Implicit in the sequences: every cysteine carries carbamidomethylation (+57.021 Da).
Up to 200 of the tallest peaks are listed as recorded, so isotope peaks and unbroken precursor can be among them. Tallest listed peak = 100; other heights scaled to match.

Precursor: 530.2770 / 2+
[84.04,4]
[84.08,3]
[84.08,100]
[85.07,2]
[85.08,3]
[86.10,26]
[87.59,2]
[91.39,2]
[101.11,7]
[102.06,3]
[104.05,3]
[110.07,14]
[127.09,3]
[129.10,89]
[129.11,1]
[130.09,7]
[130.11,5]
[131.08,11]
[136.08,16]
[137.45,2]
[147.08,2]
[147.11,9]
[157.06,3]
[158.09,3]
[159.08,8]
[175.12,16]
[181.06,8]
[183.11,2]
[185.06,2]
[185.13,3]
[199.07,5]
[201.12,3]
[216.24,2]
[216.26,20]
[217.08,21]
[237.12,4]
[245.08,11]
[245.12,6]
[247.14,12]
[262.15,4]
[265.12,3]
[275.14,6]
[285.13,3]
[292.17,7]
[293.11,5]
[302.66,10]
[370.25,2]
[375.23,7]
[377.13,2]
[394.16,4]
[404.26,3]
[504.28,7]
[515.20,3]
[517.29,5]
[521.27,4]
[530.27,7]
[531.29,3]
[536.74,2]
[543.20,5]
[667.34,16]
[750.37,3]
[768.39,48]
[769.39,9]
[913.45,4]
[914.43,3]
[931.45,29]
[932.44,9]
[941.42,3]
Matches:
1) KYTYEISR	very strong
PTMs: none
Chemical formula: C48H74N12O15
Monoisotopic mass: 1058.5397 Da
Explained intensity: 50%
Bond coverage: 7 of 7
From protein: Lipase maturation factor (EmuJ_000995800, A0A068YFY9)
Species: Echinococcus multilocularis
Observed mass: 1058.539 Da
Stretches of unproven order: none
Peak labels: {"84.08": "imm. K-17", "768.39": "y6", "931.45": "y7", "86.10": "imm. L/I", "667.34": "y5", "175.12": "y1", "136.08": "imm. Y", "769.39": "y6 isotope", "292.17": "b2", "504.28": "y4", "375.23": "y3", "101.11": "a1", "275.14": "b2-17", "245.12": "y2-17", "84.04": "imm. E-18", "394.16": "internal-TYE", "262.15": "y2", "521.27": "precursor-18^2", "913.45": "y7-18", "102.06": "imm. E", "750.37": "y6-18", "914.43": "y7-17", "158.09": "y1-17", "85.08": "imm. K-17 isotope"}

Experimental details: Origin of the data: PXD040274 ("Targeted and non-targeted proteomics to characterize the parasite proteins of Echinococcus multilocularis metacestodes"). The sample was prepared from Echinococcus multilocularis. Conditions of this sample: material: metacestode vesicle tissue; method: nanoLC C18, Q Exactive, data-dependent label-free. Enzyme used for proteolysis: trypsin. Fragmentation was carried out by HCD.